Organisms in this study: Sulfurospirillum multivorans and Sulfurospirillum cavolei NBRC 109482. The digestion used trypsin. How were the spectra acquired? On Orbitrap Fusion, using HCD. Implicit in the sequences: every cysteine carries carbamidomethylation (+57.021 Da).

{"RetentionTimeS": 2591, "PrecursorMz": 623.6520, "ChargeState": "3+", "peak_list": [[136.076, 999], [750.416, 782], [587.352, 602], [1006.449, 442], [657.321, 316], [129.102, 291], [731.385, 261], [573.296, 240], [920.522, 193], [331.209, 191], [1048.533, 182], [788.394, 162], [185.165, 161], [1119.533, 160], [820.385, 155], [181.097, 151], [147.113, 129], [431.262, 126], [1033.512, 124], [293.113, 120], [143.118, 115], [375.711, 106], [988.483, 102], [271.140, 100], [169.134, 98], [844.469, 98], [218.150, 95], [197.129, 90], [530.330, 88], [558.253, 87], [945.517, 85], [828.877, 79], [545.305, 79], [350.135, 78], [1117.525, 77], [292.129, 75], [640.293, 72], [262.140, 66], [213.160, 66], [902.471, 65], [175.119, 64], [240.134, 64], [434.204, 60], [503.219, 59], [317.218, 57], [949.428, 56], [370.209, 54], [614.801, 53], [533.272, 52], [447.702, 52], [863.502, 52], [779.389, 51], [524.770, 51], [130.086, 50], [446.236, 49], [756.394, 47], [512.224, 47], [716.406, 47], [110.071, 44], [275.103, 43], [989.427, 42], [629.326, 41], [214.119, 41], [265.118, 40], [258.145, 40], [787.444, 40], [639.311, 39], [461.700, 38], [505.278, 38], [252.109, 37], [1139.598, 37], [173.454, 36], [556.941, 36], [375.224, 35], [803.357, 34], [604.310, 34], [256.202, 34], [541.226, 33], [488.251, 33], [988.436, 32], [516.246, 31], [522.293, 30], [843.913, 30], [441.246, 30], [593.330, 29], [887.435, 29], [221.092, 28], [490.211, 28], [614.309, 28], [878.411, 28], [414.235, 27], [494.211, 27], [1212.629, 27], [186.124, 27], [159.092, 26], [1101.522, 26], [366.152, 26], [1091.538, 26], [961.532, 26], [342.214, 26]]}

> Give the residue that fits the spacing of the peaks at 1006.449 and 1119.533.
They sit 113.084 apart, and that matches leucine or isoleucine (L/I) (residue mass 113.084).

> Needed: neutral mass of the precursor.
Take the m/z, subtract 1.00728, multiply what remains by 3, and you get 1867.934 Da.

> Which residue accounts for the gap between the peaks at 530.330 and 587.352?
Between the peaks lies a gap of 57.022, matching glycine (G), for which the residue mass is 57.021.

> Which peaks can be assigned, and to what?
147.11 = y1, 218.15 = y2, 317.22 = y3, 431.26 = y4, 530.33 = y5, 587.35 = y6, 750.42 = y7, 375.71 = y7++, 863.50 = y8, 920.52 = y9, 1212.63 = y11, 258.15 = b2, 558.25 = b5, 657.32 = b6, 820.39 = b7, 949.43 = b8, 1006.45 = b9, 1119.53 = b10, 129.10 = y1-H2O, 130.09 = y1-NH3, 414.24 = y4-NH3, 240.13 = b2-H2O, 541.23 = b5-NH3, 639.31 = b6-H2O, 640.29 = b6-NH3, 803.36 = b7-NH3, 988.44 = b9-H2O, 989.43 = b9-NH3, 1101.52 = b10-H2O, 629.33 = a6, 1091.54 = a10, 186.12 = internal-VN-CO, 214.12 = internal-VN, 221.09 = internal-YG, 265.12 = internal-YE-CO, 271.14 = internal-NGV, 275.10 = internal-YE-H2O, 293.11 = internal-YE, 350.14 = internal-YEG, 370.21 = internal-GVNV, 434.20 = internal-NGVY, 136.08 = Imm-Y

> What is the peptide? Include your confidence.
KEENGVYEGIYGVNVAK
Confidence: 99%
Lower-ranked matches: nothing close
Probable co-eluting peptide: YQGGHNAGHTIWVDGVR, charge 3, m/z 622.97; its peaks: 175.12 = y1, 292.13 = b2, 331.21 = y3, 446.24 = y4, 545.31 = y5, 731.39 = y6, 844.47 = y7, 945.52 = y8, 1139.60 = y10